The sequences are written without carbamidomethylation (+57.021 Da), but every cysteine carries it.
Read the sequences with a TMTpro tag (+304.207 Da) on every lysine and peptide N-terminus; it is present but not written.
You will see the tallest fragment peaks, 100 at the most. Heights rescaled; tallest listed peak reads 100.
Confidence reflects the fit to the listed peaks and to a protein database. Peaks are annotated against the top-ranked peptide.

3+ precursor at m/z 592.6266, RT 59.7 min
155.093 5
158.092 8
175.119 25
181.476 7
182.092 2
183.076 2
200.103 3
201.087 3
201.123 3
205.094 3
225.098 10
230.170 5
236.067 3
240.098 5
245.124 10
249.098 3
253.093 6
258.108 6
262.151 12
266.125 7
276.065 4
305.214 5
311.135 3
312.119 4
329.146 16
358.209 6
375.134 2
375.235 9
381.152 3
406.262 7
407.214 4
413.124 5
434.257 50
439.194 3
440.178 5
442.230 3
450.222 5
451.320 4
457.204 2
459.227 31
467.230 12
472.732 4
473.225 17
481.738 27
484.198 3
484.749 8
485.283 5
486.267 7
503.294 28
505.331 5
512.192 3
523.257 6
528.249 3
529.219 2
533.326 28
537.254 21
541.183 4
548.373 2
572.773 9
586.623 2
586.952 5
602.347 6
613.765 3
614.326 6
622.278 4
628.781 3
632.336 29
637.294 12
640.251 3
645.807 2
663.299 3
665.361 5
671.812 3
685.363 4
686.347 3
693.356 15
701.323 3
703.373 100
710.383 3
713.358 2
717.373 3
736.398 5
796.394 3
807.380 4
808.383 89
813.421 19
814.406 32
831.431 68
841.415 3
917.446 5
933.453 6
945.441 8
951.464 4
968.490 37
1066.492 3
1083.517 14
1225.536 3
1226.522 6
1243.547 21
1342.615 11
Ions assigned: 703.373 is y6, 808.383 is b4, 831.431 is y7, 434.257 is b1, 968.490 is y8, 814.406 is y7-NH3, 632.336 is y5, 533.326 is b2, 503.294 is y4, 175.119 is y1, 1243.547 is y10, 537.254 is b6²⁺, 813.421 is y7-H2O, 473.225 is b5²⁺, 329.146 is internal-QAE, 693.356 is b3, 1083.517 is y9, 262.151 is y2, 637.294 is b8²⁺, 1342.615 is y11, 225.098 is internal-DH-CO, 245.124 is y2-NH3, 572.773 is b7²⁺, 375.235 is y3, 484.749 is y8²⁺, 158.092 is y1-NH3, 945.441 is b5, 266.125 is internal-HQ, 406.262 is a1, 486.267 is y4-NH3, 253.093 is internal-DH, 258.108 is internal-EQ, 358.209 is y3-NH3, 1226.522 is y10-NH3, 614.326 is y5-H2O, 240.098 is internal-EQ-H2O, 413.124 is internal-CDH, 305.214 is tag ion, 665.361 is a3, 917.446 is a5, 586.952 is precursor-NH3³⁺, 485.283 is y4-H2O, 505.331 is a2, 685.363 is y6-H2O, 276.065 is internal-CD, 541.183 is internal-CDHQ, 951.464 is y8-NH3, 407.214 is y7-H2O²⁺, 622.278 is y10²⁺, 201.087 is internal-AE, 671.812 is y11²⁺, 613.765 is y10-NH3²⁺, 701.323 is b9²⁺, 381.152 is internal-DHQ, 663.299 is y11-NH3²⁺, 311.135 is internal-QAE-H2O, 512.192 is internal-VCDH, 201.123 is internal-LS, 442.230 is internal-AEQL, 528.249 is b6-H2O²⁺, 686.347 is y6-NH3, 1225.536 is y10-H2O, 200.103 is internal-QA, 1066.492 is y9-NH3, 628.781 is b8-NH3²⁺, 375.134 is internal-VCD, 183.076 is internal-AE-H2O, 457.204 is internal-QAEQ, 586.623 is precursor-H2O³⁺
Ranked matches: {"EVCDHQAEQLSR": "99%"}
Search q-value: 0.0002
Protein: Cytospin-B (Specc1, Q5SXY1)
Protein positions: 631-642
Organism: Mus musculus
Measured neutral mass: 1774.858 Da

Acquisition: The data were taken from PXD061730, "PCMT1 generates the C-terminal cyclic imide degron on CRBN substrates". Species in the dataset: Homo sapiens and Mus musculus. Digest: trypsin. Peptides were fragmented with HCD and the spectra were recorded on Orbitrap Eclipse.